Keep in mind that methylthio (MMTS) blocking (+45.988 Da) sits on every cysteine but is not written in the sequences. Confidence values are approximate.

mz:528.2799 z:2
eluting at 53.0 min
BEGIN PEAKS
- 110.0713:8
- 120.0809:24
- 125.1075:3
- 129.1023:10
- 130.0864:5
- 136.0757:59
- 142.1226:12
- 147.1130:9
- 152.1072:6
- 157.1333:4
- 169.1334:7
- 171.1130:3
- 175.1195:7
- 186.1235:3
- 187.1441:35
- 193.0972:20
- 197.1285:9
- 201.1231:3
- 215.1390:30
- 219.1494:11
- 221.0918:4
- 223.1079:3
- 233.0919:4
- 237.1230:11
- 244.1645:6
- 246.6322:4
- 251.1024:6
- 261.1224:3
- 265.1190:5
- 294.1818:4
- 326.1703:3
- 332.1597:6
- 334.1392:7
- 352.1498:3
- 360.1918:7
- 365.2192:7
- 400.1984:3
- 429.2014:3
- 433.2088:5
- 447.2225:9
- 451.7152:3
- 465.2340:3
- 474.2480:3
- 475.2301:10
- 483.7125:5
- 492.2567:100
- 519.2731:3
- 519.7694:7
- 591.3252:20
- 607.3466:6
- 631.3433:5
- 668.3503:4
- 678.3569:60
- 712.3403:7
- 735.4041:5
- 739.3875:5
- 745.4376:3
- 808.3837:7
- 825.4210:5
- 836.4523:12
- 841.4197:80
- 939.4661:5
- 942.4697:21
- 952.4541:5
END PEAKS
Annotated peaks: 136.0757 -> Imm-Y, 175.1195 -> y1+, 187.1441 -> a2+, 193.0972 -> YG-CO internal, 197.1285 -> b2-H2O+, 215.1390 -> b2+, 221.0918 -> YG internal, 223.1079 -> YS-CO internal, 233.0919 -> YS-H2O internal, 237.1230 -> TY-CO internal, 246.6322 -> y4++, 251.1024 -> YS internal, 261.1224 -> PY internal, 265.1190 -> TY internal, 334.1392 -> TYS-H2O internal, 352.1498 -> TYS internal, 360.1918 -> b3-H2O+, 447.2225 -> b4-H2O+, 465.2340 -> b4+, 474.2480 -> y4-H2O+, 475.2301 -> y4-NH3+, 492.2567 -> y4+, 519.2731 -> prec-H2O++, 519.7694 -> prec-NH3++, 591.3252 -> y5+, 678.3569 -> y6+, 841.4197 -> y7+, 942.4697 -> y8+
Match: LTYSVPYGR - secure
Mods: none
Elemental formula: C49H74N12O14
Intensity explained: 71%
Backbone bonds with an ion: 6 of 8
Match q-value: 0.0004
Neutral mass: 1054.545 Da

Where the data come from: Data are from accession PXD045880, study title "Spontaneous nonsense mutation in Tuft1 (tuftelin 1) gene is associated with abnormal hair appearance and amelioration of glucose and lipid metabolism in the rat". Taxonomy: Rattus norvegicus. Digested with trypsin. MS instrument: Orbitrap Exploris 480 | fragmentation: HCD.